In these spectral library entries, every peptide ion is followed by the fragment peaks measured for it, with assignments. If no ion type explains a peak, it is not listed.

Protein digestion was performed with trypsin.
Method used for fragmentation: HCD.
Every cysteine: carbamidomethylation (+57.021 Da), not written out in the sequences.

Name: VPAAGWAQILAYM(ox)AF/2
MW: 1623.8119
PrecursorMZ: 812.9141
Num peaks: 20
120.081 128 immonium F
136.076 999 immonium Y
166.086 183 y1
191.085 212 int(M(ox)A-CO)
219.080 236 int(M(ox)A)
237.123 213 y2
240.134 71 int(PAA)
311.105 336 int(YM(ox))
382.142 317 int(AYM(ox))
384.158 196 y3
483.231 112 int(PAAGW)
495.224 58 int(LAYM(ox))
547.227 72 y4
582.303 75 b6
653.338 94 b7
781.400 333 b8
894.483 516 b9
1007.564 207 b10
1078.602 538 b11
1241.658 69 b12
Certainty: 99%

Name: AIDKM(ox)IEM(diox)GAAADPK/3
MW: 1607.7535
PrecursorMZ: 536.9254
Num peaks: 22
129.102 191 y1-H2O
130.086 22 y1-NH3
147.113 119 y1
157.133 636 a2
185.128 126 b2
226.154 136 y2-H2O
244.164 999 y2
428.249 20 b4
430.225 43 y4
501.265 99 y5
504.246 42 int(IDKM(ox))
519.231 22 b9(2+)
572.311 18 y6
575.280 23 b5
629.321 106 y7
688.362 49 b6
712.815 46 y13(2+)
792.350 68 y8
817.405 22 b7
921.399 25 y9
1034.467 24 y10
1037.463 19 b9
Certainty: 90%

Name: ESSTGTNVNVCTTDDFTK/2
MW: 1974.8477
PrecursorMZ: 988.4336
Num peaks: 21
147.112 102 y1
248.161 84 y2
286.102 61 b3-H2O
387.152 62 b4-H2O
395.229 138 y3
510.256 173 y4
545.221 120 b6-H2O
625.282 124 y5
726.329 206 y6
758.327 160 b8-H2O
776.338 61 b8
827.377 281 y7
970.376 131 y8-NH3
971.440 85 b10-H2O
1086.477 366 y9
1182.501 61 y10-H2O
1200.517 999 y10
1299.583 322 y11
1413.631 251 y12
1514.679 98 y13
1571.688 130 y14
Certainty: 99%